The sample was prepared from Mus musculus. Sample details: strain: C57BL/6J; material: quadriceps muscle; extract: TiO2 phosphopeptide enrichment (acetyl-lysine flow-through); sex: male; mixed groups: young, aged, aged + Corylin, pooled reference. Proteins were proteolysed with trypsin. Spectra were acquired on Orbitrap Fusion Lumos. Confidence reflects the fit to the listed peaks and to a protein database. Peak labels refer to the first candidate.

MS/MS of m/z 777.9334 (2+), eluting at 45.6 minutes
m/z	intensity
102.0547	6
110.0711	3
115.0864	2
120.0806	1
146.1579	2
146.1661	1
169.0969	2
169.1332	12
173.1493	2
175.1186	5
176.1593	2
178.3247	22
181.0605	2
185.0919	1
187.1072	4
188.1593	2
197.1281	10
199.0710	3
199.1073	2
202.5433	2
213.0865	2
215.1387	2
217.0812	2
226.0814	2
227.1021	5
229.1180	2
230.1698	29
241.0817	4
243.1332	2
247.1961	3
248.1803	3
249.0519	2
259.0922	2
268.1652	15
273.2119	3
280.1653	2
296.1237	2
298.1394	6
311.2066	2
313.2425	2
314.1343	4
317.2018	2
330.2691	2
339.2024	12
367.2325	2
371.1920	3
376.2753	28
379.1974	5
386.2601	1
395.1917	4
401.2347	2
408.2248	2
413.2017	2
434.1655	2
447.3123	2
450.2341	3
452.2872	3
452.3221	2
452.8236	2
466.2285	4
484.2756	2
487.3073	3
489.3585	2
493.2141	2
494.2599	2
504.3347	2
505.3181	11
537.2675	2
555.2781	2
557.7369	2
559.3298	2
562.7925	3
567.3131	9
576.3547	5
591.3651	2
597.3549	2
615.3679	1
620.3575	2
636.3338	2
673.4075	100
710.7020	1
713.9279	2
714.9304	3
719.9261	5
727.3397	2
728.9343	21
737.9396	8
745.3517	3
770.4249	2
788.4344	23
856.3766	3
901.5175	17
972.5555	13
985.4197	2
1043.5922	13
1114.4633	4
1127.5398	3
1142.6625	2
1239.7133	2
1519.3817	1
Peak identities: {"102.05": "immonium E", "169.10": "b2-H2O", "169.13": "PV-CO internal", "185.09": "DP-CO internal", "187.11": "b2", "197.13": "PV internal", "199.07": "SE-H2O internal", "199.11": "EP-CO internal", "213.09": "DP internal", "217.08": "SE internal", "227.10": "EP internal", "229.12": "LD internal", "230.17": "whole tag", "268.17": "PVA internal", "296.12": "SEP-H2O internal", "298.14": "b3-H2O", "314.13": "SEP internal", "339.20": "PVAA internal", "371.19": "AALD internal", "376.28": "y1", "395.19": "b4-H2O", "413.20": "b4", "452.29": "PVAAL internal", "487.31": "y2-H2O", "494.26": "b5-H2O", "505.32": "y2", "559.33": "y3-NH3", "567.31": "PVAALD internal", "576.35": "y3", "620.36": "y10^2+", "636.33": "b7-H2O", "673.41": "y4", "770.42": "y5-H2O", "788.43": "y5", "901.52": "y6", "972.56": "y7", "1043.59": "y8", "1142.66": "y9", "1239.71": "y10"}
Peptide candidates:
1. VSEPVAALDPAEK[TMT6plex] (99%)
Elemental formula: C66[13C]4H116N15[15N]O23
Theoretical neutral mass: 1553.8504 Da
Mass error: +1.2 ppm
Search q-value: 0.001
Source protein: Myomesin-1 (Myom1, Q62234)
Species: Mus musculus
Neutral mass: 1553.852 Da
Residues the ladder does not order: V1-S2